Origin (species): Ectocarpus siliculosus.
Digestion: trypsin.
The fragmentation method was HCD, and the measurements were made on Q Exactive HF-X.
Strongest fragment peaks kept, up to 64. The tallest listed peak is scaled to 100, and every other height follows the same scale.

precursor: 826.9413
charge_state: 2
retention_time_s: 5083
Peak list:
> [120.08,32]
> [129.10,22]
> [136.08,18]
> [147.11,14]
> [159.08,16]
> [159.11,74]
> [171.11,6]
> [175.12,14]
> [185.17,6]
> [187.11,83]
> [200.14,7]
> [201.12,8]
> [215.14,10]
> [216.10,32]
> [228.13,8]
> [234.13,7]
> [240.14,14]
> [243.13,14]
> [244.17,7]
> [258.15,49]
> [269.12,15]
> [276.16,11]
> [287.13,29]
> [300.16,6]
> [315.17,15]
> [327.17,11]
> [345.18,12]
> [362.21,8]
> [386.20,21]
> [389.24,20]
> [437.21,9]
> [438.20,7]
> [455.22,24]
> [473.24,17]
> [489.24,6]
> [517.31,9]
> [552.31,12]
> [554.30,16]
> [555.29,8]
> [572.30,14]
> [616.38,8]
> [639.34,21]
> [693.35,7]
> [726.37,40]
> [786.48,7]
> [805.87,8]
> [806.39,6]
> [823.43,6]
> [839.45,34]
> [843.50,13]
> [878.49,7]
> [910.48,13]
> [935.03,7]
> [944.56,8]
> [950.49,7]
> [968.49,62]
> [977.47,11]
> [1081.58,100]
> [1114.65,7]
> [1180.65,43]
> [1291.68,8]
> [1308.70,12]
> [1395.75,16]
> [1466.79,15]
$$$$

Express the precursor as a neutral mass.
In daltons, 1651.868, from (m/z − 1.00728) × 2.

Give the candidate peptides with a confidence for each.
SVASQVIELSSYLEK
Assignment confidence: confident
Not ruled out: none in contention

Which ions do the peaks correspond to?
1081.58 [y9]; 187.11 [b2]; 159.11 [a2]; 968.49 [y8]; 258.15 [b3]; 1180.65 [y10]; 726.37 [y6]; 839.45 [y7]; 216.10 [SQ internal]; 287.13 [ASQ internal]; 455.22 [b5-H2O]; 129.10 [y1-H2O]; 386.20 [VASQ internal]; 639.34 [y5]; 389.24 [y3]; 136.08 [Imm-Y]; 473.24 [b5]; 554.30 [b6-H2O]; 1395.75 [y12]; 159.08 [AS internal]; 269.12 [ASQ-H2O internal]; 1466.79 [y13]; 315.17 [SQV internal]; 240.14 [b3-H2O]; 572.30 [b6]; 147.11 [y1]; 243.13 [IE internal]; 552.31 [y4]; 345.18 [b4]; 1308.70 [y11]; 327.17 [b4-H2O]; 276.16 [y2]; 215.14 [IE-CO internal]; 228.13 [QV internal]; 1291.68 [y11-NH3]; 201.12 [LS internal]; 950.49 [y8-H2O]; 200.14 [QV-CO internal]; 171.11 [VA internal]

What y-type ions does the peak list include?
y1, y2, y3, y4, y5, y6, y7, y8, y9, y10, y11, y12 and y13.

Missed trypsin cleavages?
None were missed.

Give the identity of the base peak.
m/z 1081.58 corresponds to y9, i.e. the last 9 residues (IELSSYLEK), charge 1+.